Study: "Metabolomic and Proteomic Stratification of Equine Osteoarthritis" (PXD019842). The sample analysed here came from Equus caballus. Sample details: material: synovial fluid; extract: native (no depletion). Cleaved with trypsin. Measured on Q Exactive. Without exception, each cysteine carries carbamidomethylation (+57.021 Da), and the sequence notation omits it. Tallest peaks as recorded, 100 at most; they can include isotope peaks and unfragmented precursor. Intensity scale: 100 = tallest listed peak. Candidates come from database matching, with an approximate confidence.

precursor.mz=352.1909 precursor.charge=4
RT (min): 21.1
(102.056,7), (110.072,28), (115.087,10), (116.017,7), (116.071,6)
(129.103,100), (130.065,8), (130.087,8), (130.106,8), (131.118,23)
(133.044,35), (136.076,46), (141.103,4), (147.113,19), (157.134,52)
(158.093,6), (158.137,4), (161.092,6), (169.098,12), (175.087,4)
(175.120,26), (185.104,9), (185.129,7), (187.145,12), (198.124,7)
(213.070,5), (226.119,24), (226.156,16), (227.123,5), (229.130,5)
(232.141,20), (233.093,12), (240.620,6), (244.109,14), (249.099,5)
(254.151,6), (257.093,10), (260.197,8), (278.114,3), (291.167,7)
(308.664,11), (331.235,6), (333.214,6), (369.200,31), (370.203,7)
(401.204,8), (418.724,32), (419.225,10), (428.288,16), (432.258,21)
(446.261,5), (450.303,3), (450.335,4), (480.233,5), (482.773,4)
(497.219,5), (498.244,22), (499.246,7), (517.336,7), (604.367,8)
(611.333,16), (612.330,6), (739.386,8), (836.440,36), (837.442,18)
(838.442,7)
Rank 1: ALCPKPQIEHGR
Est. probability: 99%
Modifications: only the fixed ones
Monoisotopic mass: 1404.7296 Da
Share of listed intensity explained: 44%
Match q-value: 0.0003
Precursor neutral mass: 1404.734 Da
Ions assigned: 175.120 = y1 +R | 232.141 = y2 +G | 369.200 = y3 +H | 185.104 = y3(2+) | 498.244 = y4 +E | 611.333 = y5 +I | 739.386 = y6 +Q | 836.440 = y7 +P | 418.724 = y7(2+) | 482.773 = y8(2+) +K | 185.129 = b2 +AL | 158.093 = y1-NH3 | 480.233 = y4-H2O | 240.620 = y4-H2O(2+) | 157.134 = a2 | 102.056 = immonium E | 110.072 = immonium H | 133.044 = immonium C(cam) | 158.137 = a2 13C | 370.203 = y3 13C | 419.225 = y7(2+) 13C | 499.246 = y4 13C | 837.442 = y7 13C | 838.442 = y7 13C2